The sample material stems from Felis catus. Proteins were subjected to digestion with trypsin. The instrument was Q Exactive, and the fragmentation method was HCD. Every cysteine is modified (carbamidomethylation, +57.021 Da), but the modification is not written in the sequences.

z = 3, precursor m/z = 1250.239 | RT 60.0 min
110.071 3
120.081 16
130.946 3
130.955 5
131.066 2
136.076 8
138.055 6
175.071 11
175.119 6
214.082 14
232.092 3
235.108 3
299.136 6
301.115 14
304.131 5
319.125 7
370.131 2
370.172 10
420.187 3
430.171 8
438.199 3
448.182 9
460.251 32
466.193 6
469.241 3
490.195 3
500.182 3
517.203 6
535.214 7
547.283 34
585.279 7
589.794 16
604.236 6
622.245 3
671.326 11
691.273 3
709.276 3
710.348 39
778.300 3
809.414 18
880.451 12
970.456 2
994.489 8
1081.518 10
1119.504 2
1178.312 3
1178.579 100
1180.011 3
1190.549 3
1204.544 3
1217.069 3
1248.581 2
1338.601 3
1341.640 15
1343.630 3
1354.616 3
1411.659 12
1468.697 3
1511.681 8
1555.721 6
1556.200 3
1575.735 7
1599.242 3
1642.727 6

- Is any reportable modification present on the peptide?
  Negative.

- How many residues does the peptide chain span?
  It contains 36 residues.

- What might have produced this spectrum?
  SSGSFSSSSLGGYLGHPVSTYDSFYPSNAVYSPSTR (confidence 0.99)

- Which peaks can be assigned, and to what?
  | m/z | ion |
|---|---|
| 110.071 | immonium H |
| 120.081 | immonium F |
| 136.076 | immonium Y |
| 175.071 | b2 |
| 175.119 | y1 |
| 214.082 | b3-18 |
| 232.092 | b3 |
| 235.108 | int(SF) |
| 299.136 | int(PSN) |
| 301.115 | b4-18 |
| 319.125 | b4 |
| 370.172 | int(PSNA) |
| 438.199 | a5 |
| 448.182 | b5-18 |
| 460.251 | y4 |
| 466.193 | b5 |
| 469.241 | int(PSNAV) |
| 535.214 | b6-18 |
| 547.283 | y5 |
| 589.794 | y11^2+ |
| 622.245 | b7-18 |
| 671.326 | y12^2+ |
| 709.276 | b8-18 |
| 710.348 | y6 |
| 809.414 | y7 |
| 880.451 | y8 |
| 994.489 | y9 |
| 1081.518 | y10 |
| 1178.579 | y11 |
| 1204.544 | b24^2+ |
| 1341.640 | y12 |
| 1411.659 | y26^2+ |
| 1511.681 | b16 |
| 1575.735 | y14 |

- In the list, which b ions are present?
  b2, b3, b4, b5, b16 and b24.

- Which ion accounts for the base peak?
  Peak at m/z 1178.579, assigned y11: the last 11 residues (PSNAVYSPSTR), charge 1+.

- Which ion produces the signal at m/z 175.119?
  m/z 175.119 is due to y1, that is, the last residue (R), charge 1+.